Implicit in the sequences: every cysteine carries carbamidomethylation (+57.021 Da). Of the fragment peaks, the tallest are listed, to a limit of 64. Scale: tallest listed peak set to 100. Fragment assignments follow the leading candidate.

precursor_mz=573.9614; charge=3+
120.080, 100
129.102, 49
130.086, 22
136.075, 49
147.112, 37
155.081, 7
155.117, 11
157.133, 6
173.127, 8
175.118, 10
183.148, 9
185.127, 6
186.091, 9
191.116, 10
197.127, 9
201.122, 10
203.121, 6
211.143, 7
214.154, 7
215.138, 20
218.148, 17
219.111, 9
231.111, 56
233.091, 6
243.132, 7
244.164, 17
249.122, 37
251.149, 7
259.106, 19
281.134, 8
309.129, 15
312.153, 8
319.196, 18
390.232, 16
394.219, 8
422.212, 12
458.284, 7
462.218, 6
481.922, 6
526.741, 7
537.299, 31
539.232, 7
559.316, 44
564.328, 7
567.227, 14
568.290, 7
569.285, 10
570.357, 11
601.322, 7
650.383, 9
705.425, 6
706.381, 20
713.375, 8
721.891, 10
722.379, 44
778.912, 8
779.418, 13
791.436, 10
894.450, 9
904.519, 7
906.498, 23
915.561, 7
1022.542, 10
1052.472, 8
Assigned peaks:
m/z 147.11: y1 +K
m/z 218.15: y2 +A
m/z 319.20: y3 +T
m/z 390.23: y4 +A
m/z 537.30: y5 +F
m/z 650.38: y6 +I
m/z 779.42: y7 +E
m/z 894.45: y8 +D
m/z 1022.54: y9 +K
m/z 722.38: y14^2
m/z 481.92: y14^3
m/z 129.10: y1-H2O
m/z 130.09: y1-NH3
m/z 201.12: y2-NH3
m/z 559.32: y10-H2O^2
m/z 713.38: y14-H2O^2
m/z 259.11: b2-H2O
m/z 567.23: b6-H2O
m/z 462.22: b9-H2O^2
m/z 1052.47: b10-H2O
m/z 526.74: b10-H2O^2
m/z 249.12: a2
m/z 191.12: int FA-CO
m/z 215.14: int EI-CO
m/z 219.11: int FA
m/z 243.13: int EI
m/z 251.15: int HI
m/z 309.13: int GGGH
m/z 120.08: imm. F
Possible peptides:
- EFGGGHIKDEIFATAK, probability 99%
Modified residues: none | Formula: C78H118N20O24 | Precursor mass error: -0.2 ppm | Explained intensity: 60% | Bonds covered: 10 of 15 | Protein: Twinfilin-1 (TWF1, A0A671YCK4) | Neutral mass: 1718.862 Da | Residues whose order the peaks leave open: E1-F2, G3-I7

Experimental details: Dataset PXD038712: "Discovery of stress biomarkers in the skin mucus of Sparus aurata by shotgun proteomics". The sample was obtained from Sparus aurata. Experimental condition: material: skin mucus; treatment: hypoxia. Digestion of the proteins employed trypsin. Spectra from Q Exactive.